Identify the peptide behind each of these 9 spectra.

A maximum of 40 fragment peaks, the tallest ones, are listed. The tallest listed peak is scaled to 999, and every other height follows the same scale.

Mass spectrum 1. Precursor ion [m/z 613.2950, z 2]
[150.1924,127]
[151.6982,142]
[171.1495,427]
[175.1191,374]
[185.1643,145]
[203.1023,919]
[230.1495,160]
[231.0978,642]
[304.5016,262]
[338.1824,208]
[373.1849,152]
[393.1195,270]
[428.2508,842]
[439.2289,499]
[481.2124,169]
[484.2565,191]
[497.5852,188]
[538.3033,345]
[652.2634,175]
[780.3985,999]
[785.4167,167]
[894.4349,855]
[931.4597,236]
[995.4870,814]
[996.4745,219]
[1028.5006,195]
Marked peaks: 175.1191 y1; 338.1824 y2; 439.2289 y3; 538.3033 y4; 780.3985 y7; 894.4349 y8; 995.4870 y9; 231.0978 b2; 203.1023 a2
What it could be:
1. TETNGGQVTYR (0.99)
Calculated monoisotopic mass: 1224.5735 Da

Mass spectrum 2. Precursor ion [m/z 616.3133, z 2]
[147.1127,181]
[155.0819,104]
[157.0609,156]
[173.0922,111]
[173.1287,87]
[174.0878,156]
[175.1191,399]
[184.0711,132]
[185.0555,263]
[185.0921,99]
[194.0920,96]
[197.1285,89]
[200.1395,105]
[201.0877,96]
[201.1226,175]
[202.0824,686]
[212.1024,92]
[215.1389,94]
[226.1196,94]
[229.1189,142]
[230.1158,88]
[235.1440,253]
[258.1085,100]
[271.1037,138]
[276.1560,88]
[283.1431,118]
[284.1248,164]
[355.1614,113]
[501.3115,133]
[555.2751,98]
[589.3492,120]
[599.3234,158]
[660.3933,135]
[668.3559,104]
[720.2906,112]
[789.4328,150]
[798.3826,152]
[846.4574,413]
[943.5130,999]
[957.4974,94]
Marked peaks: 147.1127 y1; 276.1560 y2; 660.3933 y6; 789.4328 y7; 846.4574 y8; 943.5130 y9; 202.0824 b2; 184.0711 b2-H2O; 185.0555 b2-NH3; 271.1037 b3-H2O; 174.0878 a2; 155.0819 int. PG; 173.0922 int. EA-CO; 173.1287 int. SL-CO; 185.0921 int. SP; 201.0877 int. EA; 201.1226 int. SL; 258.1085 int. GEA; 284.1248 int. PGE; 355.1614 int. PGEA; 555.2751 int. PGEASL
What it could be:
1. NSSPGEASLLEK (0.99)
Calculated monoisotopic mass: 1230.6092 Da

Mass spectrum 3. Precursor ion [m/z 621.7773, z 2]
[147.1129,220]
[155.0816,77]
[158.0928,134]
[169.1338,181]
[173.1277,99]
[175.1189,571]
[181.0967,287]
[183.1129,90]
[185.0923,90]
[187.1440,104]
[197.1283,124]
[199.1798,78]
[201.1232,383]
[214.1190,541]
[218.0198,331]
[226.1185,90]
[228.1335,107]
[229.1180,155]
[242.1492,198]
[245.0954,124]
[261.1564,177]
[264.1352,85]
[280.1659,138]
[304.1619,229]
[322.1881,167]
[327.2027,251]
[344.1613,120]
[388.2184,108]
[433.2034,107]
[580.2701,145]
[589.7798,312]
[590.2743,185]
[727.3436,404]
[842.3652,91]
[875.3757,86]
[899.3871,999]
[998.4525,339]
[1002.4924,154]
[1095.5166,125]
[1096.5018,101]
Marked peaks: 175.1189 y1; 304.1619 y2; 433.2034 y3; 580.2701 y4; 727.3436 y5; 842.3652 y6; 899.3871 y7; 998.4525 y8; 1095.5166 y9; 245.0954 b2; 344.1613 b3; 158.0928 y1-NH3; 181.0967 b2-CH4SO; 280.1659 b3-CH4SO; 589.7798 precursor-CH4SO 2+; 169.1338 int. PV-CO; 197.1283 int. PV
What it could be:
1. M(+15.99)PVGDFFEER (0.99)
Calculated monoisotopic mass: 1241.5387 Da

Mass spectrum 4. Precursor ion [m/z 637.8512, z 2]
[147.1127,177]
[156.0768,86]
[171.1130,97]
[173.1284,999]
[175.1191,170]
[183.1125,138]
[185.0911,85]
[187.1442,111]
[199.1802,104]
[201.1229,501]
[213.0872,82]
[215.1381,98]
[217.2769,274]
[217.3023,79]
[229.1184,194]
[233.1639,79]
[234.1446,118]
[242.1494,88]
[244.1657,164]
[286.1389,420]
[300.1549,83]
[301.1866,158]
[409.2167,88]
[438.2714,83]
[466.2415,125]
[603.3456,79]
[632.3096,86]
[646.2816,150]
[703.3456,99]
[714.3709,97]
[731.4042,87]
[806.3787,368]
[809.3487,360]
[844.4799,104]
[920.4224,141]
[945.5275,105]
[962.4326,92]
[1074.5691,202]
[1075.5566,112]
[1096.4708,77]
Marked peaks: 147.1127 y1; 234.1446 y2; 603.3456 y5; 731.4042 y6; 844.4799 y7; 945.5275 y8; 1074.5691 y9; 201.1229 b2; 714.3709 y6-NH3; 183.1125 b2-H2O; 173.1284 a2
What it could be:
1. TVETLQQQLSK (0.99)
Calculated monoisotopic mass: 1273.6878 Da

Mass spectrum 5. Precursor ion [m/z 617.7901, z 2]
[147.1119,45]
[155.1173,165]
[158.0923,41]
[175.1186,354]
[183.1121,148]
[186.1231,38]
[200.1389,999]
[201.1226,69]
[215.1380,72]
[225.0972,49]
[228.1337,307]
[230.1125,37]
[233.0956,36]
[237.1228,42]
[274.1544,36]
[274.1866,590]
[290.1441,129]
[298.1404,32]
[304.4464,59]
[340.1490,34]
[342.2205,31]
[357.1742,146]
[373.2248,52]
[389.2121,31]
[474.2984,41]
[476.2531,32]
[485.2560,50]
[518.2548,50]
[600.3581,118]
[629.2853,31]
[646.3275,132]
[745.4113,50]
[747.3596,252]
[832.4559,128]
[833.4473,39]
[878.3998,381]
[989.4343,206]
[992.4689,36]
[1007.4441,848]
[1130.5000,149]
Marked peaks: 175.1186 y1; 274.1866 y2; 389.2121 y3; 518.2548 y4; 747.3596 y6; 878.3998 y7; 1007.4441 y8; 228.1337 b2; 357.1742 b3; 158.0923 y1-NH3; 629.2853 y5-NH3; 989.4343 y8-H2O; 340.1490 b3-NH3; 200.1389 a2; 230.1125 int. TQ; 233.0956 int. MT
What it could be:
1. NIEMTQEDVR (0.99)
Calculated monoisotopic mass: 1233.5660 Da

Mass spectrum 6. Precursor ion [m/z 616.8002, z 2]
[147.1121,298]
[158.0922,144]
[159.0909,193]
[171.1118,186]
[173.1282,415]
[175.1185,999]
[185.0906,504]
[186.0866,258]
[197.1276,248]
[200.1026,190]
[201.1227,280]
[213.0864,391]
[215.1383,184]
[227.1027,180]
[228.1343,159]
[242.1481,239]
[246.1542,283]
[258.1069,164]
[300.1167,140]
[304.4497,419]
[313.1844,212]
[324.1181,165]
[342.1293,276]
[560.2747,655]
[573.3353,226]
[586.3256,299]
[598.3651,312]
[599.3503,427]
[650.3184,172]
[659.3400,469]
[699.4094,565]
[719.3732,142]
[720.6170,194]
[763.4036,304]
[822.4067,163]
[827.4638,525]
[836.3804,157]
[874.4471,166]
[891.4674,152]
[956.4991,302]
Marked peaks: 175.1185 y1; 650.3184 y5; 763.4036 y6; 891.4674 y7; 213.0864 b2; 342.1293 b3; 158.0922 y1-NH3; 586.3256 y5-CH4SO; 699.4094 y6-CH4SO; 874.4471 y7-NH3; 324.1181 b3-H2O; 185.0906 a2
What it could be:
1. DPEQLM(+15.99)NTLR (0.99)
Calculated monoisotopic mass: 1231.5867 Da

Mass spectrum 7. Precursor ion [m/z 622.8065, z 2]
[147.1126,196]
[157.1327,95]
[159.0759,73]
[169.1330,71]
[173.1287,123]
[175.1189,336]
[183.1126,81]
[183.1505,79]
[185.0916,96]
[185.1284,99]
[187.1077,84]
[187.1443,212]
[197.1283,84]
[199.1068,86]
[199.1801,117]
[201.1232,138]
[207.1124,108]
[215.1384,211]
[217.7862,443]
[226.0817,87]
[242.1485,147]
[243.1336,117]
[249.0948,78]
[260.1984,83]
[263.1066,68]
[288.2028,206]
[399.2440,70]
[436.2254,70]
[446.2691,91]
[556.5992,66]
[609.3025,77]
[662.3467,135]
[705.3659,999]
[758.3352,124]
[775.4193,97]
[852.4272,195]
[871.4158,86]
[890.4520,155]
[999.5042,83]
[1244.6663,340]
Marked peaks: 175.1189 y1; 436.2254 y4; 705.3659 y7; 852.4272 y8; 999.5042 y9; 159.0759 b2
What it could be:
1. GTSFFPTAGGFR (0.99)
Calculated monoisotopic mass: 1243.5986 Da

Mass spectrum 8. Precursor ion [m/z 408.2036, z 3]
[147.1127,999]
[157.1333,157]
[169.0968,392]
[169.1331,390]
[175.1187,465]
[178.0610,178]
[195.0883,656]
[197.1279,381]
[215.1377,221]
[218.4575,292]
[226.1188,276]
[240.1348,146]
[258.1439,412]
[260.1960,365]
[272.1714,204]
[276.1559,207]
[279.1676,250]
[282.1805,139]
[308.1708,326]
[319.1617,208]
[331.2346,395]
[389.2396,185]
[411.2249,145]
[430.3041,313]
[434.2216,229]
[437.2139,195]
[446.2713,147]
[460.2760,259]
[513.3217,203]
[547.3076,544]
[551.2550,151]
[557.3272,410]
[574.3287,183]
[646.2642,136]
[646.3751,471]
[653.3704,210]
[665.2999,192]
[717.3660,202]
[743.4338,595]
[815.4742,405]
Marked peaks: 147.1127 y1; 260.1960 y2; 331.2346 y3; 430.3041 y4; 646.2642 b6; 226.1188 b2-H2O
What it could be:
1. DKDTGEM(+15.99)VALK (0.99)
Calculated monoisotopic mass: 1221.5911 Da

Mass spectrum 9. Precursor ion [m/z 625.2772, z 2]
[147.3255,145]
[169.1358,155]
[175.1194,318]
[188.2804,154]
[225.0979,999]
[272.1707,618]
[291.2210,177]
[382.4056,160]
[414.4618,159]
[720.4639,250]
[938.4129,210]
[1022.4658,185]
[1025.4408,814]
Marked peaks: 175.1194 y1; 272.1707 y2; 938.4129 y8; 1025.4408 y9; 225.0979 b2
What it could be:
1. SHSSSEAYEPR (0.90)
Calculated monoisotopic mass: 1248.5371 Da

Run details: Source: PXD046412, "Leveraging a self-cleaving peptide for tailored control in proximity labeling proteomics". The analysed material came from Homo sapiens. The study tests a T2A self-cleaving peptide and a non-cleavable mutant as matched controls for TurboID proximity labeling, so that the protein of interest is present in both experimental and control setups. It is applied to find interactors of the glucocorticoid receptor and the SARS-CoV-2 nucleocapsid and NSP7 proteins in doxycycline-inducible human cells. The proteins had been digested by trypsin. Acquired on Q Exactive HF. Note that fragments of known charge are reported as if singly charged.